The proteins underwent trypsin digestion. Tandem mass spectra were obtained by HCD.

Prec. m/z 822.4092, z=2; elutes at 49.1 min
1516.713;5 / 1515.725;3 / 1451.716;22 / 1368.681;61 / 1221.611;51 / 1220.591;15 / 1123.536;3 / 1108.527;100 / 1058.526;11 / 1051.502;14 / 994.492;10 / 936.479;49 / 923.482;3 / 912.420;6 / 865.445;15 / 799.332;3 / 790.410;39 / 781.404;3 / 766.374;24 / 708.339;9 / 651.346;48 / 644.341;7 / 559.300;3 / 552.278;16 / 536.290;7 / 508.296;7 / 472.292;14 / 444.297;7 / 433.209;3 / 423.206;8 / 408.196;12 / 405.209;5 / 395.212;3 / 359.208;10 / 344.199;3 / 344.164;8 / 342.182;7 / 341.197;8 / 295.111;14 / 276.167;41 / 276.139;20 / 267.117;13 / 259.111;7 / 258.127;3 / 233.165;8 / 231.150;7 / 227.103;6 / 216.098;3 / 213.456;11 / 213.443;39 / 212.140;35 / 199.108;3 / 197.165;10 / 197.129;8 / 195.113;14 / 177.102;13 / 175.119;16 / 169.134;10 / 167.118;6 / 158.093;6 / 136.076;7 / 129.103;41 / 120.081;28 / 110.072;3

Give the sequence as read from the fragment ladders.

Precursor record: m/z 822.4092 | charge 2+ | neutral mass 1642.804 Da.

Stepping through the y ions from the C-terminus, beginning from water plus a proton (19.018):
y1 175.119: +156.101 = R
y2 276.167: +101.048 = T
y3 405.209: +129.042 = E
y4 552.278: +147.069 = F
y5 651.346: +99.068 = V
y6 766.374: +115.028 = D
y7 865.445: +99.071 = V
y8 936.479: +71.034 = A
y9 1051.502: +115.023 = D
y10 1108.527: +57.025 = G
y11 1221.611: +113.084 = L/I
y12 1368.681: +147.070 = F
y13 1515.725: +147.044 = M(+15.99)
Subtract the last y ion from the whole peptide (MH+): 128.09 = K

b series, reading in from the N-terminus, initial value a proton (1.007):
b2 276.139: +275.132 = a gap, perhaps F + Q, or K + M(+15.99)
b3 423.206: +147.067 = F
b4 536.290: +113.084 = L/I
b6 708.339: +172.049 = a gap, perhaps D + G

The matching sequence is KM(ox)FLGDAVDVFETR, which has a calculated mass of 1642.802 Da. The mass differences alone cannot distinguish L from I.

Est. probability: 99%
Marked peaks: y_10 (1108.527), y_12 (1368.681), y_11 (1221.611), y_8 (936.479), y_5 (651.346), y_2 (276.167), prec-CH4SO++ (790.410), b_2-CH4SO (212.140), imm. F (120.081), y_6 (766.374), y_13-CH4SO (1451.716), b_2 (276.139), y_4 (552.278), y_1 (175.119), y_7 (865.445), M(ox)F internal (295.111), y_9 (1051.502), b_4-CH4SO (472.292), M(ox)F-CO internal (267.117), M(ox)FL internal (408.196), b_3-CH4SO (359.208), b_6 (708.339), b_3 (423.206), b_6-CH4SO (644.341), b_4 (536.290), a_4 (508.296), b_2-NH3 (259.111), y_1-NH3 (158.093), y_3 (405.209), a_3 (395.212), b_2-H2O (258.127), y_13 (1515.725), FLGD internal (433.209)